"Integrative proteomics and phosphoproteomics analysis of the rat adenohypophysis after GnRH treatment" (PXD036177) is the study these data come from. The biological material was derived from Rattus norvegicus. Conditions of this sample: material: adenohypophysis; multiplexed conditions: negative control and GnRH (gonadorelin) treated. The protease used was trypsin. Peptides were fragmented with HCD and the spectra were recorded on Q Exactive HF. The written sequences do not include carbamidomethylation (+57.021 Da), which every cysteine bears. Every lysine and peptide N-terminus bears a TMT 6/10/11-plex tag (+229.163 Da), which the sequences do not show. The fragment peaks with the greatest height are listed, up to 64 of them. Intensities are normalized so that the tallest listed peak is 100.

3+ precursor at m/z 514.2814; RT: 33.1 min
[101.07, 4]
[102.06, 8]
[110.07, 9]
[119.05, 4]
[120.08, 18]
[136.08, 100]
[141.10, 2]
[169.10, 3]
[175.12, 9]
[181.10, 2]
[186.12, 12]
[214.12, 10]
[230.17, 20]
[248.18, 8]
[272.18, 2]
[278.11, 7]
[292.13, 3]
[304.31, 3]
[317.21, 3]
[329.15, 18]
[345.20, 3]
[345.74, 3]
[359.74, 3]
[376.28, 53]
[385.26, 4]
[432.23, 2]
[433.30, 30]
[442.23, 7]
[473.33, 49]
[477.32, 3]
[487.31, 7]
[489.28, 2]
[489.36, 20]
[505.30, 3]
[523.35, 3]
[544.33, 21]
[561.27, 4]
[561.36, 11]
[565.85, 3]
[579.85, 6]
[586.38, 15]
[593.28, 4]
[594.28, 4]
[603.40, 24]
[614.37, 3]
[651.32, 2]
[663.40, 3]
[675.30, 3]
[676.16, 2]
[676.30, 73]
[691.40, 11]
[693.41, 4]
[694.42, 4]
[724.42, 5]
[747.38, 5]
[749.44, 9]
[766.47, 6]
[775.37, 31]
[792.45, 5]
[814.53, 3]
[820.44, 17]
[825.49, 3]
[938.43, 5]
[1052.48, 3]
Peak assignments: y_1 at 376.28, y_2 at 489.36, y_3 at 603.40, y_4 at 766.47, b_1 at 345.20, b_2 at 432.23, b_3 at 561.27, b_4 at 676.30, b_5 at 775.37, b_6 at 938.43, b_7 at 1052.48, y_3-NH3 at 586.38, y_4-NH3 at 749.44, a_1 at 317.21, a_5 at 747.38, YN internal at 278.11, imm E at 102.06, imm Y at 136.08, whole tag at 230.17
Best match: DSEDVYNLK
Conf.: firm
Modifications: only the fixed ones; Chemical formula: C62[13C]8H111N13[15N]2O23; Precursor error: +2.4 ppm; Explained intensity: 54%; Bond coverage: 8 of 8; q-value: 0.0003; From protein: Carboxymethylenebutenolidase homolog (Cmbl, Q7TP52); Location: 160-168; Organism: Rattus norvegicus; Observed mass: 1539.822 Da; Order not fixed by the main ion series: none